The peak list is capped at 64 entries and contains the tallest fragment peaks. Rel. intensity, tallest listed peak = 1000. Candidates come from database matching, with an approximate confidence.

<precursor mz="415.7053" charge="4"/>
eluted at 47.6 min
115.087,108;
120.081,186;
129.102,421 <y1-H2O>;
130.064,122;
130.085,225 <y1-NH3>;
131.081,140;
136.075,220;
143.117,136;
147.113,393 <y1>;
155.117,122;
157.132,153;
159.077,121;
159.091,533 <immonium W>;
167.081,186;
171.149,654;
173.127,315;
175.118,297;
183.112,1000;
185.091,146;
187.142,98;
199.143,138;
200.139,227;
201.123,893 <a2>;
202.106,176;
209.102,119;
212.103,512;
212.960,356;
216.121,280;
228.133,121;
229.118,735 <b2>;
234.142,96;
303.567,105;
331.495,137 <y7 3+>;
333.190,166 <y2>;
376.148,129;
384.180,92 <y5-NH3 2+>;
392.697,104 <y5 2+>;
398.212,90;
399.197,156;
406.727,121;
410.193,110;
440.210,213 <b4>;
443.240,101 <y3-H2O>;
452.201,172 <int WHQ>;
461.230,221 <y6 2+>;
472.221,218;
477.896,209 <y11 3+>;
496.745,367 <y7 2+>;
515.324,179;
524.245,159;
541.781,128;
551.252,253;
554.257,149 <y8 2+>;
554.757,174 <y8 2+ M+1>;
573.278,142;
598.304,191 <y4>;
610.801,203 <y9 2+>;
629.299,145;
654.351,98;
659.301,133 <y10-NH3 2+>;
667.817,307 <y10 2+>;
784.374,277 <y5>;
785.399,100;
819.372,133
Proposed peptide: LDPNLDAHWHQWK
ID confidence: confident
Other candidates: none
PTMs: none | Elemental formula: C77H106N22O20 | Calculated monoisotopic mass: 1658.7954 Da | Error: -2.0 ppm | Bond coverage: 10 of 12 | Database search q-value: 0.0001 | Observed mass: 1658.792 Da | Stretches of unproven order: L1-D2, H10-Q11

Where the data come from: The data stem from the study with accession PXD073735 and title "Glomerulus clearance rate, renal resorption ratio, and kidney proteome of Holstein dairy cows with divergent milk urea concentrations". Taxon: Bos taurus. Experimental condition: strain: German Holstein; material: kidney cortex and medulla; medium: total mixed ration, 15% crude protein. Protein cleavage by trypsin. Instrument = Q Exactive HF.